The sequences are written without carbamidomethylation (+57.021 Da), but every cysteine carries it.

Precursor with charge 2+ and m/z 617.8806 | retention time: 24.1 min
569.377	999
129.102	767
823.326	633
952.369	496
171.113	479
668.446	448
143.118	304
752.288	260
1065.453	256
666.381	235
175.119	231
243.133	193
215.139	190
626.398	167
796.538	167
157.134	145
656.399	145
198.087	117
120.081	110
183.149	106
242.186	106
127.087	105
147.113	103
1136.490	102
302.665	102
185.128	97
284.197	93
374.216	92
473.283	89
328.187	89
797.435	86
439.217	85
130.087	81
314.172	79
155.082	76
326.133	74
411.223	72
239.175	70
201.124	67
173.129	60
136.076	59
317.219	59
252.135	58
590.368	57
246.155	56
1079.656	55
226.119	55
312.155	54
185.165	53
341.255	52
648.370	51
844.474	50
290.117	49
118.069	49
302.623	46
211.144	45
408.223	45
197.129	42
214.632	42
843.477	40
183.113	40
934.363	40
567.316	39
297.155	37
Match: (pyro)-QVDLKVPVVVR (almost certain, 99%)
PTMs: cyclisation to pyroglutamate on the N-terminus
Chemical formula: C57H99N15O15
Theoretical neutral mass: 1233.7445 Da
Mass error: +1.7 ppm
Intensity explained: 28%
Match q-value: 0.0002
Protein's organism: Brachypodium distachyon
Observed mass: 1233.747 Da
Order not shown by the fragments: Q1-D3, P7-V10
Peak identities:
y5: 569.38
y6: 668.45
b6: 666.38
y1: 175.12
y7: 796.54
int(VDL): 328.19
b4: 439.22
b3: 326.13
a4: 411.22
int(LKV): 341.26
b6-H2O: 648.37
a2: 183.11
b5: 567.32

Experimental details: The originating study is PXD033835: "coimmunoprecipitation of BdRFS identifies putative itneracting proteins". Organism(s): Brachypodium distachyon. Recorded for this sample: material: leaf; health: healthy; extract: co-immunoprecipitation eluate, in-gel trypsin digest. Digestion was done with trypsin. Spectra from Q Exactive HF, fragmentation method HCD.